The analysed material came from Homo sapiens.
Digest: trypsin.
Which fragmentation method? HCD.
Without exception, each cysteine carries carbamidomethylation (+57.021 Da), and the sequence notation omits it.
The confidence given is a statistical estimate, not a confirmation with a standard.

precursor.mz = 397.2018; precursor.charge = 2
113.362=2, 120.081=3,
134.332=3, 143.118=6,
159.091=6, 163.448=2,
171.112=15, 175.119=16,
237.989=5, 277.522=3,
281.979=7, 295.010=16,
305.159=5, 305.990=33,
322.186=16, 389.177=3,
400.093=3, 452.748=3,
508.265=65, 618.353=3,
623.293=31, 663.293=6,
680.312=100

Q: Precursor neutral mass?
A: 792.389 Da, from (m/z − 1.00728) × 2.

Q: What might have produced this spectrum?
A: {"LGDWFR": "95%"}

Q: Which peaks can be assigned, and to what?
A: 175.12 (y1), 322.19 (y2), 508.27 (y3), 623.29 (y4), 680.31 (y5), 171.11 (b2), 305.16 (y2-NH3), 143.12 (a2), 120.08 (Imm-F), 159.09 (Imm-W)

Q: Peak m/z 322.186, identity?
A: Peak m/z 322.186 -> y2: the last 2 residues (FR), charge 1+.

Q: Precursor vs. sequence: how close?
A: Theoretical m/z 397.2032; mass error -3.6 ppm.

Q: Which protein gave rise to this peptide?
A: WD repeat-containing protein 35 (WDR35, Q9P2L0), residues 777 to 782; number of other genes with the same peptide: 1.